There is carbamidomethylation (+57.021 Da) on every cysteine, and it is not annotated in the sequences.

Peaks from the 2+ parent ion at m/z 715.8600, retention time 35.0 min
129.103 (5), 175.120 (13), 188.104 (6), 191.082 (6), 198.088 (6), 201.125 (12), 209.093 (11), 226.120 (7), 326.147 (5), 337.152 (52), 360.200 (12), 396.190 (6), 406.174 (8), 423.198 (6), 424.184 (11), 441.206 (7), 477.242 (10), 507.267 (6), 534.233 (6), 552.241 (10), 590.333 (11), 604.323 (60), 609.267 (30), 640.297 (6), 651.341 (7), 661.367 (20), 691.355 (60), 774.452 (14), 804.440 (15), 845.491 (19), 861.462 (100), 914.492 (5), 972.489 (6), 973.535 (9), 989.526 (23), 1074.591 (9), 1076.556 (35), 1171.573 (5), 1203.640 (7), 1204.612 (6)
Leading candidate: EPQSQGLSPFGQR 0.99
PTMs: none
Error: +7.3 ppm
Intensity explained: 73%
Backbone bonds with an ion: 11 of 12
Source protein: Dipeptidase 1 (DPEP1, P16444)
Location: 186-198
Species: Homo sapiens
Explained peaks: 175.120 (y1+), 201.125 (int LS), 209.093 (b2-H2O+), 226.120 (int PQ), 337.152 (b3-H2O+), 360.200 (y3+), 424.184 (b4-H2O+), 507.267 (y4+), 552.241 (b5-H2O+), 604.323 (y5+), 609.267 (b6-H2O+), 651.341 (y12++), 691.355 (y6+), 804.440 (y7+), 861.462 (y8+), 972.489 (y9-NH3+), 989.526 (y9+), 1076.556 (y10+), 1204.612 (y11+)

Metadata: The sample was prepared from Homo sapiens. Fragmentation was carried out by HCD.